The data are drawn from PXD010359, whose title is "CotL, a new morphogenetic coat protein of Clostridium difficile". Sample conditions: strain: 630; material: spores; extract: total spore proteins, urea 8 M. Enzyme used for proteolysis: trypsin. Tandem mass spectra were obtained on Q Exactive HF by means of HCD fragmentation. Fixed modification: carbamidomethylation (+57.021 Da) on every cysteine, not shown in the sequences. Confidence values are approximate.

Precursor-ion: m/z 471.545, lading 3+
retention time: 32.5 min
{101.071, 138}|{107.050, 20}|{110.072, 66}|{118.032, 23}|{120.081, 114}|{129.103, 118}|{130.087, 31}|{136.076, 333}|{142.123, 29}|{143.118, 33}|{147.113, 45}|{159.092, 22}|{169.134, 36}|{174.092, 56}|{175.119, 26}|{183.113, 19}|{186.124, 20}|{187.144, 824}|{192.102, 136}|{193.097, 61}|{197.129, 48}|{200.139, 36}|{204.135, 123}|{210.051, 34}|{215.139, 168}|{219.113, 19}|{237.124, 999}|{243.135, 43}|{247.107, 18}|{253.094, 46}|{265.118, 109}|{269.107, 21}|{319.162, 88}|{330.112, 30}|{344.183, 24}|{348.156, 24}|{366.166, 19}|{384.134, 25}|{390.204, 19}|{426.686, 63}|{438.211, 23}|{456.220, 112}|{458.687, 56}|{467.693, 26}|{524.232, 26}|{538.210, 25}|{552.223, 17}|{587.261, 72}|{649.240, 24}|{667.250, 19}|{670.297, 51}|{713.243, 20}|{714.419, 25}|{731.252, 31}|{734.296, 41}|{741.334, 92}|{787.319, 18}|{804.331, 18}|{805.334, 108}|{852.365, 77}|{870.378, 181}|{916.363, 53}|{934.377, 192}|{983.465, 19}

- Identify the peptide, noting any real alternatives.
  {"TYTIEAM[+15.9949]MHDGK": "probable, 95%"}

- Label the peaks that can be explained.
  immonium H 110.072, y1-H2O 129.103, y1-NH3 130.087, immonium Y 136.076, y1 147.113, y2-H2O 186.124, internal TI-CO 187.144, internal TI-H2O 197.129, y2 204.135, internal TI 215.139, a2 237.124, internal IE 243.135, b2-H2O 247.107, internal HD 253.094, b2 265.118, internal MH 269.107, y3 319.162, internal TIE 344.183, b3-H2O 348.156, b3 366.166, internal MHD 384.134, y4-H2O 438.211, y4 456.220, y8-H2O++ 458.687, y8++ 467.693, y9++ 524.232, y5 587.261, y6-CH4SO 670.297, y6 734.296, y7-CH4SO 741.334, y7-H2O 787.319, y7 805.334, y8-CH4SO 870.378, y8-H2O 916.363, y8 934.377, y9-CH4SO 983.465

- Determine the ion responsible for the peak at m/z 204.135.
  m/z 204.135 is identified as y2, representing the last 2 residues (GK), charge 1+.

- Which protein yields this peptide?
  Proline--tRNA ligase 2 (proS2, Q18CD7), residues 216 to 227.